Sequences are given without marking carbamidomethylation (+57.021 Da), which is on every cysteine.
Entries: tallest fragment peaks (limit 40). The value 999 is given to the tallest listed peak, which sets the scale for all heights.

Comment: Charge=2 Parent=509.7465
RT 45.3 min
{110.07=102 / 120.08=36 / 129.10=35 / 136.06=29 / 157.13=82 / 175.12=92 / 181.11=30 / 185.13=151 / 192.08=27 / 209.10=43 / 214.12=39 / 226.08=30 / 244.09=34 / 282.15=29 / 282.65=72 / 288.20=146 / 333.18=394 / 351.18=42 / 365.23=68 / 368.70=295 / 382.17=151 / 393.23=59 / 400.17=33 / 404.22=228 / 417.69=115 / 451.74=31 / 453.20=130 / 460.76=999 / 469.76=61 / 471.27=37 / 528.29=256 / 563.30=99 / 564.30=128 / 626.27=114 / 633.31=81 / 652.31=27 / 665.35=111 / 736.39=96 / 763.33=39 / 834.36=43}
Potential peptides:
  IAAHGNS[Phospho]LR [99%]
PTMs: phosphorylation on S7 | Chemical formula: C39H68N15O15P | Calculated mass: 1017.4757 Da | Precursor error: +2.7 ppm | Intensity explained: 84% | Bonds covered: 6 of 8
Annotation: 175.12 y1; 288.20 y2; 626.27 y5; 763.33 y6; 382.17 y6^2; 834.36 y7; 417.69 y7^2; 453.20 y8^2; 185.13 b2; 393.23 b4; 471.27 y4-98; 528.29 y5-98; 665.35 y6-98; 333.18 y6-98^2; 736.39 y7-98; 368.70 y7-98^2; 404.22 y8-98^2; 633.31 b7-98; 157.13 a2; 365.23 a4; 460.76 p-98^2; 181.11 internal-AH-28; 209.10 internal-AH; 110.07 imm H

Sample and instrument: The sample comes from Homo sapiens. Sample conditions: material: brain tissue, perirhinal cortex; clinical group: Alzheimer's disease (Braak stage III-IV); extract: Fe(III)-IMAC phosphopeptide enrichment. For digestion, trypsin was used. These are HCD spectra acquired on Q Exactive HF.